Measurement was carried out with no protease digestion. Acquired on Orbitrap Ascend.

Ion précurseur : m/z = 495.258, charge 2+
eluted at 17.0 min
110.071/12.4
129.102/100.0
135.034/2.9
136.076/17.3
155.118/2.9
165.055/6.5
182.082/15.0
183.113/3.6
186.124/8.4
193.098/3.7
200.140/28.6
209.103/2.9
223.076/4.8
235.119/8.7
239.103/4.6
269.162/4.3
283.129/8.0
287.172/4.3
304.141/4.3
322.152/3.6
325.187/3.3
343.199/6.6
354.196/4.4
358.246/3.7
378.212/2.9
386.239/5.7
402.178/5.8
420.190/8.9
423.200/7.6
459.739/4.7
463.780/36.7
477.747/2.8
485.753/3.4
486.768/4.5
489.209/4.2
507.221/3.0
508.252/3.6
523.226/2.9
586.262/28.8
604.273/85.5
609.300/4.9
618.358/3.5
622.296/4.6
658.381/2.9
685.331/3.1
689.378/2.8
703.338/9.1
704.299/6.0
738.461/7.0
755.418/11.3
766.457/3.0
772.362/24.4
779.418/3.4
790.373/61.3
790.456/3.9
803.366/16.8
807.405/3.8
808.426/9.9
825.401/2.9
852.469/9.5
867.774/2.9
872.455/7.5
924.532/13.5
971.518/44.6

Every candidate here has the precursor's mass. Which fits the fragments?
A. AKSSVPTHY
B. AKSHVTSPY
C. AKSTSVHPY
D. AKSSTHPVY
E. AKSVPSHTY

The answer is E. Totals of matched b and y ions: 8 for A, 7 for B, 7 for C, 7 for D and 13 for E.

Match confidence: 99%
Matched peaks: 604.273 = y5, 790.373 = y7, 586.262 = y5-18, 200.140 = b2, 772.362 = y7-18, 136.076 = immonium Y, 182.082 = y1, 110.071 = immonium H, 808.426 = b8, 703.338 = y6, 420.190 = y3, 283.129 = y2, 423.200 = internal PSHT, 402.178 = y3-18, 386.239 = b4, 459.739 = y8(2+), 354.196 = b7(2+), 304.141 = internal PSH-18, 269.162 = b3-18, 287.172 = b3, 489.209 = y4-18, 358.246 = a4, 322.152 = internal PSH, 183.113 = b2-17, 685.331 = y6-18, 507.221 = y4, 689.378 = b7-18